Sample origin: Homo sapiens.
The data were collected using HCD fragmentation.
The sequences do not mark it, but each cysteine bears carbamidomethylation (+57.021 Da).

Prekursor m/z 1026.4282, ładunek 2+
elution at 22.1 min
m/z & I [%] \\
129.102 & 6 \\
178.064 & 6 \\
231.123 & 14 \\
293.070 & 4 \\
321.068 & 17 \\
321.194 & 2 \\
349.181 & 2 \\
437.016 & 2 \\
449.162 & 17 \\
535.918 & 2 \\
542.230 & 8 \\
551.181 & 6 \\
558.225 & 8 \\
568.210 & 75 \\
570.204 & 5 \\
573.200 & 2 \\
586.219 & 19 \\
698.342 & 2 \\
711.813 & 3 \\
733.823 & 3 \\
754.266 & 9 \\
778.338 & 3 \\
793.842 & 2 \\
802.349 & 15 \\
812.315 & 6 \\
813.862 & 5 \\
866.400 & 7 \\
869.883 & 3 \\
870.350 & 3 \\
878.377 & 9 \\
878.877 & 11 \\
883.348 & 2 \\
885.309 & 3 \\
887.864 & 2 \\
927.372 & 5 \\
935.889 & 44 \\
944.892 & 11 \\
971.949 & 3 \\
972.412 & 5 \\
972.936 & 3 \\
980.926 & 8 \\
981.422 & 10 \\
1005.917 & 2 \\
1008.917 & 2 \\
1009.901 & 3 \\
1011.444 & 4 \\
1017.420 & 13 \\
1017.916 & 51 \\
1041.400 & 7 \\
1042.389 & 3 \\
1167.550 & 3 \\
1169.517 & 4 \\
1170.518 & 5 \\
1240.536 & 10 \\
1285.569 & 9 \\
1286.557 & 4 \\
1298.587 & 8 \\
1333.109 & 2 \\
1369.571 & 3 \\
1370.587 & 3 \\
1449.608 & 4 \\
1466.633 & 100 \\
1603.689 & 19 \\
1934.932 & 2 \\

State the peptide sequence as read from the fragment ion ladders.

With a charge of 2+, the precursor at m/z 1026.4282 amounts to 2050.842 Da as a neutral molecule.

In the y series, reading runs from the C-terminus and begins at water plus a proton (19.018):
y(n) 754.266: +735.248 = an open gap
y(n) 885.309: +131.043 = M
y(n) 1041.400: +156.091 = R
y(n) 1240.536: +199.136 = maybe A + K; order not shown
y(n) 1369.571: +129.035 = E
y(n) 1466.633: +97.062 = P
y(n) 1603.689: +137.056 = H
Whole peptide (MH+) minus the last y ion: 448.16 = an open gap

b series | from N-terminus | start H+ (1.007):
b2 321.068: +320.061 = tentatively C(+57.02) + C(+57.02)
b3 449.162: +128.094 = K
b4 586.219: +137.057 = H
b6 812.315: +226.096 = maybe E + P; order not shown
b7 883.348: +71.033 = A
b8 1011.444: +128.096 = K
b9 1167.550: +156.106 = R
b10 1298.587: +131.037 = M
Last b -> MH+ - H2O (whole peptide): 735.25 = an open gap

Result: [320.061 Da]KHPEAKRM[735.248 Da], incomplete where a mass is shown.

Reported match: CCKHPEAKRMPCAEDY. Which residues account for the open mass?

320.061 Da is C(+57.02)C(+57.02), whose residues add up to 320.061.
735.248 Da is PC(+57.02)AEDY, whose residues add up to 735.253.
Peptide mass: 2050.848 Da (calculated).

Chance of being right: 0.99
Ion assignments:
293.070 a2
321.068 b2
449.162 b3
558.225 a4
568.210 b4-H2O
586.219 b4
733.823 y12(2+)
754.266 y6
778.338 b12(2+)
793.842 y13-NH3(2+)
802.349 y13(2+)
812.315 b6
813.862 b13(2+)
866.400 y14(2+)
878.377 b14(2+)
878.877 b14(2+) iso1
883.348 b7
885.309 y7
927.372 b15-NH3(2+)
935.889 b15(2+)
1011.444 b8
1017.420 prec-H2O(2+)
1017.916 prec-NH3(2+)
1041.400 y8
1167.550 b9
1169.517 y9
1170.518 y9 iso1
1240.536 y10
1298.587 b10
1369.571 y11
1449.608 y12-NH3
1466.633 y12
1603.689 y13